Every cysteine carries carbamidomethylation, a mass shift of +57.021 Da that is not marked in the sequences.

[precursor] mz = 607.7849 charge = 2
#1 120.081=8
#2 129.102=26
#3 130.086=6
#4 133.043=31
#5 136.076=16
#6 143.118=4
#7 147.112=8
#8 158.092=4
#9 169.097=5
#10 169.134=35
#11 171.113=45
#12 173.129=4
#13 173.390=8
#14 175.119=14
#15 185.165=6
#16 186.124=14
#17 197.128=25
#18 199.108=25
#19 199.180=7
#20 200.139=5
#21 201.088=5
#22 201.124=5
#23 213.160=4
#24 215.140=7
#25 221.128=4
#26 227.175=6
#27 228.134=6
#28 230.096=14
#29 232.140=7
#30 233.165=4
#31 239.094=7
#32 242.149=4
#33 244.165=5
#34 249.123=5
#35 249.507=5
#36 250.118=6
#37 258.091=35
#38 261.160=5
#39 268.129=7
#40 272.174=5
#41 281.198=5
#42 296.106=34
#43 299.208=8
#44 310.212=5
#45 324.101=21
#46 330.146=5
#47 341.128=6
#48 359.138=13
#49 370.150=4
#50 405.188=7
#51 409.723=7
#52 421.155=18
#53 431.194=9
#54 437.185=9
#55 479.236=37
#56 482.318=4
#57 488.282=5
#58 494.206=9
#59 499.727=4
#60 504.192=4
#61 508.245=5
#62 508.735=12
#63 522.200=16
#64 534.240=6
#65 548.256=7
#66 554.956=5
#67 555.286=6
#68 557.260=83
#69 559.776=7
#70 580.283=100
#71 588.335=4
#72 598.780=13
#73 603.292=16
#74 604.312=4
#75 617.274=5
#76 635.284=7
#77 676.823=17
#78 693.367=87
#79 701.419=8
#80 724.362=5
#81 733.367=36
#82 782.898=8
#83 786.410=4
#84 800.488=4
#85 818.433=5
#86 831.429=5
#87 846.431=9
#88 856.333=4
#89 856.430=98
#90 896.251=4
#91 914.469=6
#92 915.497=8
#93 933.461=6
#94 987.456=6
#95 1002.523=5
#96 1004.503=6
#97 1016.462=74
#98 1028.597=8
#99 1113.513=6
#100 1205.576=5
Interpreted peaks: 175.119 = y1 | 232.140 = y2 | 479.236 = y4 | 580.283 = y5 | 693.367 = y6 | 856.430 = y7 | 1016.462 = y8 | 508.735 = y8++ | 1113.513 = y9 | 557.260 = y9++ | 199.108 = b2 | 359.138 = b3 | 522.200 = b4 | 635.284 = b5 | 158.092 = y1-NH3 | 405.188 = y3-NH3 | 499.727 = y8-H2O++ | 548.256 = y9-H2O++ | 341.128 = b3-H2O | 504.192 = b4-H2O | 617.274 = b5-H2O | 171.113 = a2 | 494.206 = a4 | 598.780 = parent-H2O++ | 197.128 = int IT-H2O | 215.140 = int IT | 230.096 = int PC-CO | 258.091 = int PC | 296.106 = int CY-CO | 324.101 = int CY | 421.155 = int PCY | 437.185 = int CYI | 534.240 = int PCYI | 133.043 = imm. C(cam) | 136.076 = imm. Y
Suggested sequence: TPCYITGW(kyn)GR
Assignment confidence: 90%
PTMs: oxidation to kynurenine on W8
Precursor error: +0.2 ppm
Intensity explained: 65%
Backbone bonds with an ion: 8 of 9
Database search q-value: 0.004
Residues whose order the peaks leave open: G7-W8

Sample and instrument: The sample: organism: human gut microbiota; material: fecal microbes (stool). For digestion, trypsin was used. Instrument and fragmentation method: Orbitrap Fusion, HCD.